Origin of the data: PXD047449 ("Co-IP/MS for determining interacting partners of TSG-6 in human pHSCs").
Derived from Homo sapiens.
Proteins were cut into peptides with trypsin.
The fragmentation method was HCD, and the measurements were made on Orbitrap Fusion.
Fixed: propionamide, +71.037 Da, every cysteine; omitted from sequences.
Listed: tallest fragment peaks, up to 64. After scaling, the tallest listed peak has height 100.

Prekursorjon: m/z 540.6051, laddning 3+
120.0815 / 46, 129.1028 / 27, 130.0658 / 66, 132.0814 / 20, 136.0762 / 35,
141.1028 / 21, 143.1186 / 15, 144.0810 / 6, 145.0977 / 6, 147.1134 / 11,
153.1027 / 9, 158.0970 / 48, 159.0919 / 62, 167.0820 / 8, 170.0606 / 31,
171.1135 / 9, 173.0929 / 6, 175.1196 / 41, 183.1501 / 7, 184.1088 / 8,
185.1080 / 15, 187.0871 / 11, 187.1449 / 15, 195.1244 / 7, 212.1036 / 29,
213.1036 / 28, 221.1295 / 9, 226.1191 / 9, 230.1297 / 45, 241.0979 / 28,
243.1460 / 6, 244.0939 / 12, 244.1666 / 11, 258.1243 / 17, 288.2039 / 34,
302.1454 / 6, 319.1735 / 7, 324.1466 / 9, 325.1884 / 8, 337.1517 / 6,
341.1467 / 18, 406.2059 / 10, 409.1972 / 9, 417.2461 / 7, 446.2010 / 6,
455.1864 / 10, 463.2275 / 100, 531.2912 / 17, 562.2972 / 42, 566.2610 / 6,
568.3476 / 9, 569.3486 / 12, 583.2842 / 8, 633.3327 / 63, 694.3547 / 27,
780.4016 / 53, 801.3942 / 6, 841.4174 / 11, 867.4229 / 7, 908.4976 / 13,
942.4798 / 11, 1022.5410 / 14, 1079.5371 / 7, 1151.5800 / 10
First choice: WAPNENKFAVGSGSR [0.99]
PTMs: none
Molecular formula: C71H106N22O22
Theoretical neutral mass: 1618.7852 Da
Share of listed intensity explained: 51%
Backbone bonds with an ion: 11 of 14
Protein match: Actin-related protein 2/3 complex subunit 1B (ARPC1B, O15143)
Taxon: Homo sapiens
Residues whose order the peaks leave open: W1-A2, P3-N4, G13-S14
Ions assigned: 120.0815 [Imm-F] | 143.1186 [AV-CO internal] | 159.0919 [Imm-W] | 171.1135 [AV internal] | 175.1196 [y1] | 184.1088 [PN-CO internal] | 212.1036 [PN internal] | 230.1297 [a2] | 243.1460 [NK internal] | 244.0939 [NE internal] | 258.1243 [b2] | 302.1454 [y3-NH3] | 319.1735 [y3] | 341.1467 [PNE internal] | 406.2059 [y4] | 446.2010 [y5-NH3] | 455.1864 [PNEN internal] | 463.2275 [y5] | 562.2972 [y6] | 583.2842 [PNENK internal] | 633.3327 [y7] | 780.4016 [y8] | 908.4976 [y9] | 1022.5410 [y10] | 1151.5800 [y11]